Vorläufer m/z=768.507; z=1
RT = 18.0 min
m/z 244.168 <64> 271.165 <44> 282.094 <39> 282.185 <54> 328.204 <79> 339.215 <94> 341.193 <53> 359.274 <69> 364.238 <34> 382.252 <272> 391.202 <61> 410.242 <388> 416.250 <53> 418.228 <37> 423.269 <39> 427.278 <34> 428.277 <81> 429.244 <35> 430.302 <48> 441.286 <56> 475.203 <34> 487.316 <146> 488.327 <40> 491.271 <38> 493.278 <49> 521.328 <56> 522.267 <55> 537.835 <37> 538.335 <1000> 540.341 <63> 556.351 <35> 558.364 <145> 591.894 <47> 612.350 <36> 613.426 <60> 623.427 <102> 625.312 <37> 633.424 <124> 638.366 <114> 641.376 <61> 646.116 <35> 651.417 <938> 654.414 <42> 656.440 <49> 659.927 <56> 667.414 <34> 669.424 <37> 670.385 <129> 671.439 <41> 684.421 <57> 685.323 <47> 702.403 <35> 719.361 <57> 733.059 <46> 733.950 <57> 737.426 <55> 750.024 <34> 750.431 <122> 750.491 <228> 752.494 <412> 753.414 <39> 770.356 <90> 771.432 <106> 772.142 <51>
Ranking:
- PLAGAKIV	high, 99%
Modifications: none | Calculated monoisotopic mass: 767.4905 Da | Intensity explained: 58% | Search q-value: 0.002 | Neutral mass: 767.500 Da | Residues the ladder does not order: none
Identified fragments:
m/z 359.274: y3+
m/z 430.302: y4+
m/z 487.316: y5+
m/z 558.364: y6+
m/z 671.439: y7+
m/z 282.185: b3+
m/z 339.215: b4+
m/z 410.242: b5+
m/z 538.335: b6+
m/z 651.417: b7+
m/z 654.414: y7-NH3+
m/z 521.328: b6-NH3+
m/z 633.424: b7-H2O+
m/z 382.252: a5+
m/z 623.427: a7+
m/z 750.491: parent-H2O+
m/z 328.204: internal-AGAK
m/z 488.327: y5+ isotope

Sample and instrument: Source organism: Homo sapiens. Sample conditions: material: pancreatic islets; clinical group: non-diabetic donor; treatment: none (untreated); extract: HLA class I-bound peptides (W6/32 immunoprecipitation). Undigested sample; no protease applied. MS/MS acquired on timsTOF SCP.